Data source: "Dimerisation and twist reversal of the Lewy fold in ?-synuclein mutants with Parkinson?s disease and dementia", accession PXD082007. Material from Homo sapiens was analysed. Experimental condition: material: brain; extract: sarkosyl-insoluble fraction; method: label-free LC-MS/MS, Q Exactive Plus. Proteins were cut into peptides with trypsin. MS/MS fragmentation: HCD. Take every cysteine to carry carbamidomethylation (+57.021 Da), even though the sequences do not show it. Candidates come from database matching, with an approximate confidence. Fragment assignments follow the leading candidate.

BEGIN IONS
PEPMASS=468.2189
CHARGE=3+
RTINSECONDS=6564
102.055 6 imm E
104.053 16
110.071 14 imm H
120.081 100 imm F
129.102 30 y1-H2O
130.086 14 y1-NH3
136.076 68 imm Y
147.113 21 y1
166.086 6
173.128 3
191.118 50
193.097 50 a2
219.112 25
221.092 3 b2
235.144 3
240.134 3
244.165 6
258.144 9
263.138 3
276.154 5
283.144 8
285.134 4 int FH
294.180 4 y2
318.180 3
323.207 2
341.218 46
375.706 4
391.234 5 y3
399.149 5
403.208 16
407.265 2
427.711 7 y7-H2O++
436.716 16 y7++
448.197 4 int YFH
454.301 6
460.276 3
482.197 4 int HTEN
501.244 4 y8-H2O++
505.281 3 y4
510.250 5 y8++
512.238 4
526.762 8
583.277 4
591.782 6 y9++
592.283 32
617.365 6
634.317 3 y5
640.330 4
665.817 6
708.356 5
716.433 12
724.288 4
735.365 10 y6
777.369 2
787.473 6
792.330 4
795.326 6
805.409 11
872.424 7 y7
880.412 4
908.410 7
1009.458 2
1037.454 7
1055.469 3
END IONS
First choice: GYYFHTENPFK
Assignment confidence: 0.99
Could also be: none
Modified residues: none
Chemical formula: C68H87N15O18
Calculated monoisotopic mass: 1401.6354 Da
Protein: PEX5-related protein (PEX5L, Q8IYB4)
Position in protein: 314-324
Probably mixed in: FAVYLPPK, charge 2, m/z 467.77; its peaks: b2 219.112, y2 244.165, b3 318.180, y3 341.218, y4 454.301, y5 617.365, y6 716.433, y7 787.473